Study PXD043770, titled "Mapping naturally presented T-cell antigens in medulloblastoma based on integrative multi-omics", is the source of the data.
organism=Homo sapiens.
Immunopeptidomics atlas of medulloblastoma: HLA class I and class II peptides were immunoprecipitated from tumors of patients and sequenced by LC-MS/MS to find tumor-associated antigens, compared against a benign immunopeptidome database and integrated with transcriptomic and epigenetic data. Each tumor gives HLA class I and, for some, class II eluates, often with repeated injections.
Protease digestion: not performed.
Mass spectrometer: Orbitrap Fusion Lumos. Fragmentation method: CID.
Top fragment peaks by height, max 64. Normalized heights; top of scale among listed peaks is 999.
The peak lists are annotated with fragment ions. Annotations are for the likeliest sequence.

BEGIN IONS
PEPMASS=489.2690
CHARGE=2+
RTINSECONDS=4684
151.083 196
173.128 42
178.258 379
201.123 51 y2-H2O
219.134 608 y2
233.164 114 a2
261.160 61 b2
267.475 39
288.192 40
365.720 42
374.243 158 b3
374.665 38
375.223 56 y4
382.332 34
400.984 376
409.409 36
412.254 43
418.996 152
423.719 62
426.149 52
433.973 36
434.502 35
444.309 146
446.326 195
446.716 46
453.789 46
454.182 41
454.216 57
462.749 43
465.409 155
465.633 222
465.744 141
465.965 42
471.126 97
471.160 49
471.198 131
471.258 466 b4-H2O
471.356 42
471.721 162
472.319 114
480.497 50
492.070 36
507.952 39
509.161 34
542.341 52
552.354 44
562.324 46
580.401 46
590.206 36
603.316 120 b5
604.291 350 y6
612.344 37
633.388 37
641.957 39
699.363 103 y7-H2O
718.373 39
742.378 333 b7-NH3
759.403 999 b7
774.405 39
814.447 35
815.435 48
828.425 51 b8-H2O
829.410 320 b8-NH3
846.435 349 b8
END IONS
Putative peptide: FLIDNGVSL - almost certain, 99%
Modifications: none; Monoisotopic mass: 976.5229 Da; Error: +0.5 ppm; Matched intensity: 51%; Backbone bonds with an ion: 5 of 8; Taxon: Homo sapiens; Neutral mass: 976.523 Da; Order not fixed by the main ion series: F1-L2, D4-N5, G6-V7